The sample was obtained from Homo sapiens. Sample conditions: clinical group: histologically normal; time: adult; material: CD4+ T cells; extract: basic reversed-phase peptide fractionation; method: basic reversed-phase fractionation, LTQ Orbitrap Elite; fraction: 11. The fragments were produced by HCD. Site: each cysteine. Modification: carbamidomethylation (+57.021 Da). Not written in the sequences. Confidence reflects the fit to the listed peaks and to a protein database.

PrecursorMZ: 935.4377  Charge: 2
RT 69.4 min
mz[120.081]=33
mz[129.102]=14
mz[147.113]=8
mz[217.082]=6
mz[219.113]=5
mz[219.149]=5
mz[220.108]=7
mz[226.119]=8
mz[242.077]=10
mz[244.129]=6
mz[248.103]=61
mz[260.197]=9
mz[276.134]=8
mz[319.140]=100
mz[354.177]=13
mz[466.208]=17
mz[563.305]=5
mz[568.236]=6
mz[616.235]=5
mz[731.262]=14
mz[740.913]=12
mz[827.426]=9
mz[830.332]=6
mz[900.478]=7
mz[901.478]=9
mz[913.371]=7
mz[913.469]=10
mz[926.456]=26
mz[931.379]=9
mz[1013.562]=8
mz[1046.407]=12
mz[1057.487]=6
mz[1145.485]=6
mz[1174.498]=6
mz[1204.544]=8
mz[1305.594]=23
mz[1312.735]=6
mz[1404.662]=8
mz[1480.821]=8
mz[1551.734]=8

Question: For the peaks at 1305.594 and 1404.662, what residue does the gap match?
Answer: The difference is 99.068, which corresponds to valine (V), residue mass 99.068.

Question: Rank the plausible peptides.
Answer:
  (+43.01)-GFAFVTFDDHDTVDKI (almost certain)

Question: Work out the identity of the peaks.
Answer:
* 120.08 = F immonium
* 217.08 = int DT
* 219.11 = int FA
* 220.11 = a(2)
* 244.13 = int DK
* 248.10 = b(2)
* 260.20 = y(2)
* 319.14 = b(3)
* 466.21 = b(4)
* 827.43 = y(7)
* 1057.49 = y(9)
* 1204.54 = y(10)
* 1305.59 = y(11)
* 1404.66 = y(12)
* 1551.73 = y(13)